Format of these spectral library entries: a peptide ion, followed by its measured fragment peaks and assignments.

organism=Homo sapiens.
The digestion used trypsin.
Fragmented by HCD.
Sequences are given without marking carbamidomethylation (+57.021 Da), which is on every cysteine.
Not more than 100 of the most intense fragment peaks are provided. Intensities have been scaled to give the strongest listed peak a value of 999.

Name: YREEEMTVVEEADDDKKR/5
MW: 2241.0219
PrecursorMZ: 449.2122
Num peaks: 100
102.056 460 E immonium
104.053 382 M immonium
110.072 52
129.103 165
130.050 75
136.076 151 Y immonium
141.066 42
155.082 70
159.077 89 internal AD-CO
167.082 77
173.092 90
173.129 123 internal TV-CO
175.119 480 y1
183.077 51
185.092 40
187.072 88 internal AD
195.077 121
201.124 195 internal TV
207.645 63 y3-NH3++
213.087 135
215.086 103 internal MT-H2O
216.159 174 y3++
229.119 156 internal VE
231.061 49 internal DD
231.098 224 internal EE-CO
233.096 41 internal MT
241.083 214 internal EE-H2O
244.129 36 internal DK
259.093 128 internal EE
273.672 221 y4++
288.203 161
298.103 37
302.099 51 internal ADD
303.146 65 b2-NH3
303.215 194 y2
312.119 65
320.158 51
320.174 44 b2
322.181 56 y5-H2O++
331.185 330 y5++
340.156 46
346.089 41 internal DDD
354.154 49 b5++
357.169 44
363.172 88
379.697 73 y6-H2O++
380.185 37 y6-NH3++
381.675 53
388.699 350 y6++
405.677 46
415.215 87 y7-H2O++
417.246 277
424.218 713 y7++
431.310 408 y3
447.195 83
452.188 54
459.232 37
461.193 272 b7-H2O++
470.199 257 b7++
470.731 73
479.734 581 y8-H2O++
488.740 453 y8++
496.729 75
511.228 53
516.315 308
535.249 287
544.255 999 y9-H2O++
546.337 318 y4
550.261 58 a4
553.261 654 y9++
574.260 158
578.258 163 b4
584.785 70
602.794 177 y10++
644.339 43 y5-NH3
647.357 121
661.363 318 y5
679.305 67 a5
689.290 40 b5-H2O
703.302 302
707.300 483 b5
758.383 59 y6-H2O
776.391 381 y6
790.336 168
806.361 40
808.348 76
810.344 41 a6
834.344 145
838.341 366 b6
847.428 345 y7
889.408 40
895.363 131
911.395 113 a7
913.394 47
921.378 808 b7-H2O
939.388 564 b7
976.473 102 y8
994.433 38
1010.457 78 a8
1038.457 205 b8
How sure: 99%

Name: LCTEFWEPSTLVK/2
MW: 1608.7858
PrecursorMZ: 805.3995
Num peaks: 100
101.072 52
110.072 48
120.081 142 F immonium
129.103 175 y1-H2O
130.087 77 y1-NH3
131.118 456
133.043 68 C(cam) immonium
136.076 178
143.118 70
147.113 158 y1
157.134 118
159.092 62 W immonium
171.077 43
171.113 95
175.119 104
183.113 62
185.166 42
200.103 39
200.140 70
201.124 125
213.088 45 internal TE-H2O
227.176 37
228.135 73
229.119 46
231.098 104 internal TE
234.091 44 internal CT-CO
244.075 36 internal CT-H2O
246.128 173 a2
246.181 81 y2
257.096 143
262.086 67 internal CT
262.140 54
266.150 55
268.130 67 internal PST-H2O
274.122 504 b2
284.161 220
286.140 55 internal PST
314.208 70 internal TLV
316.131 52 internal WE
328.162 50
334.156 43 internal FW
355.162 65
357.159 63 b3-H2O
359.266 55 y3
360.156 70 internal TEF-H2O
373.119 85 internal CTE-H2O
375.170 107 b3
376.183 56
378.167 114 internal TEF
379.165 37
381.214 52
391.128 123 internal CTE
399.224 144 internal PSTL
429.177 38
454.230 52
460.313 61 y4
463.197 40 internal EFW
486.202 84 b4-H2O
498.294 109 internal PSTLV
504.212 72 b4
528.267 37
538.198 72 internal CTEF
542.260 53
554.821 58
560.307 48
590.342 39
623.283 54
626.388 36 y6-H2O
628.340 108
644.399 999 y6
659.838 52 y11-H2O++
664.819 39
693.289 37
708.334 111
710.421 45
711.388 54
714.349 39
755.431 132 y7-H2O
757.869 71
773.442 345 y7
793.386 109
809.492 41
842.923 98
880.527 44
911.494 51
959.521 570 y8
970.341 55
982.536 45
993.551 202
1069.413 59
1106.589 363 y9
1108.622 63
1168.596 48
1179.674 39
1182.496 59
1217.631 37 y10-H2O
1235.634 185 y10
1328.633 40
1336.681 402 y11
1415.665 92
How sure: 99%